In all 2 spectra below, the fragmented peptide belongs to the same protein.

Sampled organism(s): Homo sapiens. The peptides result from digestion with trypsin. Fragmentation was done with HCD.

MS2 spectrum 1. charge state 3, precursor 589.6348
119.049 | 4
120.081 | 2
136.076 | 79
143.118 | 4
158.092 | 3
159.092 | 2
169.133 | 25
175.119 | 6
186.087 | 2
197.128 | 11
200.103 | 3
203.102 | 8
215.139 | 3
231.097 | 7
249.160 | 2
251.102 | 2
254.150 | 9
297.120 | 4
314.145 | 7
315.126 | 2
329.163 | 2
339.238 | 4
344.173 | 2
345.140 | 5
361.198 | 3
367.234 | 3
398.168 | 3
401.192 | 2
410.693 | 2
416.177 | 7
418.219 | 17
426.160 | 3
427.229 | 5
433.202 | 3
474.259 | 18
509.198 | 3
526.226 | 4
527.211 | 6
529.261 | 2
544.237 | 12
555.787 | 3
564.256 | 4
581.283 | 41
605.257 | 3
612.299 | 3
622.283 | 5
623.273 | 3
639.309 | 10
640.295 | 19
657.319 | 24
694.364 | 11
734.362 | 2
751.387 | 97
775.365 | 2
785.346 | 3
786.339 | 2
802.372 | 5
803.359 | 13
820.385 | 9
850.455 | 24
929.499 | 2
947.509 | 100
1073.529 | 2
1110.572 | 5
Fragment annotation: 175.119 -> y1 +R, 361.198 -> y2 +W, 418.219 -> y3 +G, 581.283 -> y4 +Y, 694.364 -> y5 +I, 751.387 -> y6 +G, 850.455 -> y7 +V, 947.509 -> y8 +P, 474.259 -> y8²⁺, 1110.572 -> y9 +Y, 555.787 -> y9²⁺, 231.097 -> b2 +TE, 345.140 -> b3 +N, 416.177 -> b4 +A, 544.237 -> b5 +Q, 657.319 -> b6 +L, 820.385 -> b7 +Y, 1073.529 -> b10 +PVG, 158.092 -> y1-NH3, 344.173 -> y2-NH3, 401.192 -> y3-NH3, 564.256 -> y4-NH3, 734.362 -> y6-NH3, 398.168 -> b4-H2O, 526.226 -> b5-H2O, 527.211 -> b5-NH3, 639.309 -> b6-H2O, 640.295 -> b6-NH3, 802.372 -> b7-H2O, 803.359 -> b7-NH3, 203.102 -> a2, 169.133 -> int PV-CO, 186.087 -> int NA, 197.128 -> int PV, 200.103 -> int AQ, 254.150 -> int PVG, 314.145 -> int NAQ, 367.234 -> int PVGI, 427.229 -> int NAQL, 136.076 -> immonium Y, 159.092 -> immonium W
Top candidate: TENAQLYPVGIYGWR
Reliability: near certain, 99%
Close rivals: none

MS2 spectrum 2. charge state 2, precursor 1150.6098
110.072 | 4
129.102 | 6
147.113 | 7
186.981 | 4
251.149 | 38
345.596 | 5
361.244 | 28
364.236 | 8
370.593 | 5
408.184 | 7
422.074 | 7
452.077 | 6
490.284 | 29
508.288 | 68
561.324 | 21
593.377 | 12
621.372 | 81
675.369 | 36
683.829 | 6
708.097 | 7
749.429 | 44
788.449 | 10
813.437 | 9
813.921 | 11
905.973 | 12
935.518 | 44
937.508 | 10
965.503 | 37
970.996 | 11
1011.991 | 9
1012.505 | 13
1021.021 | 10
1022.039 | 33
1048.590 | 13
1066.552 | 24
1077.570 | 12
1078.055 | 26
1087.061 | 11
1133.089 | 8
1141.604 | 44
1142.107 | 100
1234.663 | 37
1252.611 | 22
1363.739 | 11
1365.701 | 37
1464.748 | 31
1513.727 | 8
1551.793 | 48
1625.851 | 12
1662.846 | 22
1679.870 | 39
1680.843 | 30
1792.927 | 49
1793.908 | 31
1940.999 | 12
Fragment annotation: 147.113 -> y1 +K, 361.244 -> y3 +TI, 490.284 -> y4 +E, 561.324 -> y5 +A, 675.369 -> y6 +N, 788.449 -> y7 +L, 935.518 -> y8 +F, 1048.590 -> y9 +I, 1234.663 -> y11 +GE, 1464.748 -> y13 +TE, 1551.793 -> y14 +S, 1679.870 -> y15 +Q, 1792.927 -> y16 +L, 965.503 -> y17²⁺ +H, 1022.039 -> y18²⁺ +L, 508.288 -> b4, 621.372 -> b5 +L, 749.429 -> b6 +Q, 937.508 -> b8 +ST, 1066.552 -> b9 +E, 1252.611 -> b11 +GE, 1365.701 -> b12 +I, 1625.851 -> b14 +FL, 813.437 -> b14²⁺, 905.973 -> b16²⁺ +NA, 1021.021 -> b18²⁺ +ET, 1077.570 -> b19²⁺ +I, 129.102 -> y1-H2O, 1662.846 -> y15-NH3, 1078.055 -> y19-NH3²⁺, 1793.908 -> b16-NH3, 1011.991 -> b18-H2O²⁺, 1012.505 -> b18-NH3²⁺, 593.377 -> a5, 1141.604 -> prec-H2O²⁺, 1142.107 -> prec-NH3²⁺, 251.149 -> int LH, 364.236 -> int LHL, 110.072 -> immonium H
Top candidate: KELHLQSTEGEIFLNAETIK
Reliability: near certain, 99%
Close rivals: none

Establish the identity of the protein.
Zeta-sarcoglycan (SGCZ, Q96LD1).

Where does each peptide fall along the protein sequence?
TENAQLYPVGIYGWR (18-32), KELHLQSTEGEIFLNAETIK (225-244).

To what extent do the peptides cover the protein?
The coverage comes to 35 of 299 residues, or 12%.